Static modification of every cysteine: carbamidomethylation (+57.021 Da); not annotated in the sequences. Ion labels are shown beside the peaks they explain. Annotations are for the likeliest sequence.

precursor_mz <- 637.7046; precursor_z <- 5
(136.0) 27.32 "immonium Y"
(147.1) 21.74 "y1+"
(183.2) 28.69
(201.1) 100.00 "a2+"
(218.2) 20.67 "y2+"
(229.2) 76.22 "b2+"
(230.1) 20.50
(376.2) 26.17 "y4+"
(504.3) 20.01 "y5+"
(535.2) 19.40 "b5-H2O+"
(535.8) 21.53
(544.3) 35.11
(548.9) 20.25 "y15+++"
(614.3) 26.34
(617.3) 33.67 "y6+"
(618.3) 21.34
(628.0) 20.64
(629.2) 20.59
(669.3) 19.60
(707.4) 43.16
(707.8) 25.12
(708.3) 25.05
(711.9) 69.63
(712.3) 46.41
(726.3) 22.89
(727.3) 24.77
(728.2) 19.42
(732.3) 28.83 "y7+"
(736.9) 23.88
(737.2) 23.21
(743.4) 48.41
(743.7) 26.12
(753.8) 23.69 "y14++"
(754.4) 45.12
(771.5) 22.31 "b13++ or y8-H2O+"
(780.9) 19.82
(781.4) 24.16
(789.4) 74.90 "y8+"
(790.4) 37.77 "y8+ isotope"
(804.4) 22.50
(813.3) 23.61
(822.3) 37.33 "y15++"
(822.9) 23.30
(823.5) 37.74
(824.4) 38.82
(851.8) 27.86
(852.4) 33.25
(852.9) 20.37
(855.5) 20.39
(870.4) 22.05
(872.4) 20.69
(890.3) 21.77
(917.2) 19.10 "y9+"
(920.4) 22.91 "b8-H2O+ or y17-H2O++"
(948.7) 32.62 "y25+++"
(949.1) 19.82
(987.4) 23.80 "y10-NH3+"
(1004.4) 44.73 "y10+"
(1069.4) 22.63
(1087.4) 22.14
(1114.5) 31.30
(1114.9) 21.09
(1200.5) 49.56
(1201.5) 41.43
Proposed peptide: LDLPNNDREPYTIHYSDHSQGDIQGTAK (firm)
Modified residues: none
Elemental formula: C136H206N40O49
Calculated monoisotopic mass: 3183.4857 Da
Precursor error: +0.3 ppm
Share of listed intensity explained: 38%
Backbone bonds with an ion: 13 of 27
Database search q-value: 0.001
From protein: Geranylgeranyl reductase (Tery_1823, Q114J4)
Order taken from the database: L1-D2, P4-I13, Y15-H18, G25-T26

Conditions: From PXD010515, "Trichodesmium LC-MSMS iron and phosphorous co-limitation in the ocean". The sample was taken from Trichodesmium erythraeum IMS101. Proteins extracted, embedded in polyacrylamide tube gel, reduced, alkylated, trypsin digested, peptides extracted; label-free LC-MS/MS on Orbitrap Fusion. Sample details: strain: IMS101. The digesting enzyme was trypsin. Measured on Orbitrap Fusion. MS2 resolution: low (0.5 m/z tolerance).